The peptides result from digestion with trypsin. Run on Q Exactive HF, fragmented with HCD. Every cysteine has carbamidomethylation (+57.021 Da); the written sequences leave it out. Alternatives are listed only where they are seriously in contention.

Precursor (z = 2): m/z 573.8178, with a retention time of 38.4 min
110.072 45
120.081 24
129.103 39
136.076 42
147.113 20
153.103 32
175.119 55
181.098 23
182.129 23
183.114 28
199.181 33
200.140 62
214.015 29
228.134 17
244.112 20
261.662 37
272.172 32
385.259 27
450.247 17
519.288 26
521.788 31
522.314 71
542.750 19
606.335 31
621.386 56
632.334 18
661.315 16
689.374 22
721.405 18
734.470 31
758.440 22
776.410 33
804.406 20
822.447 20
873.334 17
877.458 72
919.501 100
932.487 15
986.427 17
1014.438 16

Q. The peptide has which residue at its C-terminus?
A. R, that is, arginine.

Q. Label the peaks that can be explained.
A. 175.119 is y1; 450.247 is y3; 721.405 is y6; 822.447 is y7; 919.501 is y8; 228.134 is b2; 200.140 is a2; 120.081 is F immonium

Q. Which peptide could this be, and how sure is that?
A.
1) QVPTLTGQFR (prob. 99%)

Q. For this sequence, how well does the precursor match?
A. The expected m/z is 573.8169, making the error +1.5 ppm.

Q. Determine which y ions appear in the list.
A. y1, y3, y6, y7 and y8.